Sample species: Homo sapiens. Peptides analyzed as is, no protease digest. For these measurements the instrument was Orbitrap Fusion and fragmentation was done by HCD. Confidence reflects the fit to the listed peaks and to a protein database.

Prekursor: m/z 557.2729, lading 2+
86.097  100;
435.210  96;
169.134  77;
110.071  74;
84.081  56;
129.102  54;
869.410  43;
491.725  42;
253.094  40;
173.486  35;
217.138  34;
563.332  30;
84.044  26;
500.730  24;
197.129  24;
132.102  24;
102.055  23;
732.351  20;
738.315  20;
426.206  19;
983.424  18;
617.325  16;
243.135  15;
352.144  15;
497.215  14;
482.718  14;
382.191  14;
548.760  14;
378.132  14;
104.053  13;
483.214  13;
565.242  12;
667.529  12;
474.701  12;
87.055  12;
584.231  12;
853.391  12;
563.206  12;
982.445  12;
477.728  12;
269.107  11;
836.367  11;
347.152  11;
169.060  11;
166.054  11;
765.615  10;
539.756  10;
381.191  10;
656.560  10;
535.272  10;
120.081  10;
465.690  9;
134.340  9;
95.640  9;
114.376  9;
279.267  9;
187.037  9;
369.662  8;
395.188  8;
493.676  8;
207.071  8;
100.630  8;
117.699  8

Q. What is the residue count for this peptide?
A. A total of 9 residues.

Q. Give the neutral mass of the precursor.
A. Using (m/z − 1.00728) × 2, the mass is 1112.531 Da.

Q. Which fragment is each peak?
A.
- y1 +I, 132.102
- y5, 617.325
- y6 +D, 732.351
- y7 +H, 869.410
- y7^2, 435.210
- y8^2 +M, 500.730
- b3 +LMH, 382.191
- b4 +D, 497.215
- b7 +KNN, 853.391
- b8 +E, 982.445
- b8^2, 491.725
- y2-H2O, 243.135
- y7-H2O^2, 426.206
- y8-NH3, 983.424
- b7-NH3, 836.367
- b8-H2O^2, 482.718
- b8-NH3^2, 483.214
- a2, 217.138
- p-NH3^2, 548.760
- internal HD, 253.094
- internal MH, 269.107
- internal HDK, 381.191
- imm E-H2O, 84.044
- imm K-NH3, 84.081
- imm L/I, 86.097
- imm N, 87.055
- imm E, 102.055
- imm M, 104.053
- imm H, 110.071

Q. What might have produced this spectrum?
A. LMHDKNNEI (99%)

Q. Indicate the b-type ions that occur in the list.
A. b3, b4, b7 and b8.